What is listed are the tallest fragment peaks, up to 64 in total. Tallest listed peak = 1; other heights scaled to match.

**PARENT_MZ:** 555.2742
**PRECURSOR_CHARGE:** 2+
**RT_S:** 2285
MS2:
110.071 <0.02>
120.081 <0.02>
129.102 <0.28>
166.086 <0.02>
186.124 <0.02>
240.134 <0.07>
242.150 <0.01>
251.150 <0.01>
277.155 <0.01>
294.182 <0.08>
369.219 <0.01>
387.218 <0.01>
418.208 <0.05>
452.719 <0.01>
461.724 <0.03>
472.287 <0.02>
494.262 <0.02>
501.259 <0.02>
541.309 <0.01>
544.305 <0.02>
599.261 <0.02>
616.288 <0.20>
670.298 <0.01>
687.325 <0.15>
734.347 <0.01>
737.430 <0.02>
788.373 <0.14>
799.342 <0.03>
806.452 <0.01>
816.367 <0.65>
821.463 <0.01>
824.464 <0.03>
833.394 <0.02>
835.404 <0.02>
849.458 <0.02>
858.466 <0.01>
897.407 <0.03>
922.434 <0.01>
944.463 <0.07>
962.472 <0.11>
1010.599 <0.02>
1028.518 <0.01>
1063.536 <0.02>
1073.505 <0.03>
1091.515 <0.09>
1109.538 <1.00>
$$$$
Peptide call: RMVNDAEKF, 99%
Calculated monoisotopic mass: 1108.5335 Da | Matched intensity: 70% | Organism: Homo sapiens | Precursor neutral mass: 1108.534 Da | Residues the ladder does not order: R1-V3
Identified fragments:
imm F 120.081
y1 166.086
y2-NH3 277.155
y2 294.182
b3 387.218
y4 494.262
b4 501.259
b5-NH3 599.261
b5 616.288
b6-NH3 670.298
b6 687.325
a7 788.373
b7-NH3 799.342
b7 816.367
b8 944.463
parent 1109.538

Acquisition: Species of origin: Homo sapiens. Recorded for this sample: material: primary tumor tissue (colon); clinical group: gastrointestinal stromal tumor; extract: HLA class I peptides (W6/32 immunoprecipitation). Was there a digestion step? No, the peptides were measured without protease treatment. Instrument | Orbitrap Ascend.